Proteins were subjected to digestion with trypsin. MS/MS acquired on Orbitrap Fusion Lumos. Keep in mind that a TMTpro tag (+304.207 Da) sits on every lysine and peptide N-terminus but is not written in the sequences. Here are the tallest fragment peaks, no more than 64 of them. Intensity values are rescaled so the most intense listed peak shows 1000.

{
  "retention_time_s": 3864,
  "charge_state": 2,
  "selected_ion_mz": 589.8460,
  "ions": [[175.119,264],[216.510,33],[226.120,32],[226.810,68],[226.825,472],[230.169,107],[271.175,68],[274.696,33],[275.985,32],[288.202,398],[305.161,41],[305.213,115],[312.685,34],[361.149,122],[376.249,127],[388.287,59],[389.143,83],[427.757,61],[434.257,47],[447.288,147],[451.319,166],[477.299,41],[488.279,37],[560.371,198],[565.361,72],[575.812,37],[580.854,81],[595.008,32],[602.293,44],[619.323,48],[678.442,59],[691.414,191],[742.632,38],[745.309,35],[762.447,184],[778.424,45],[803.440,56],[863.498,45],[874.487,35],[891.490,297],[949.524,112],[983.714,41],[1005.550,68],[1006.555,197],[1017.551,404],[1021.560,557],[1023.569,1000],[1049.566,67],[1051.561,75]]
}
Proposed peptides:
1. AAIMAEIR (99%)
Modifications: only the fixed ones
Elemental formula: C45[13C]7H92N12[15N]2O14S
Calculated monoisotopic mass: 1177.6814 Da
Explained intensity: 34%
Neutral mass: 1177.677 Da
Peaks accounted for: y1 175.119 | y2-NH3 271.175 | y2 288.202 | cleaved tag 305.213 | b1 376.249 | b2 447.288 | y4 488.279 | b3 560.371 | y5-NH3 602.293 | y5 619.323 | b4 691.414 | b5 762.447 | y7 803.440 | a6 863.498 | b6 891.490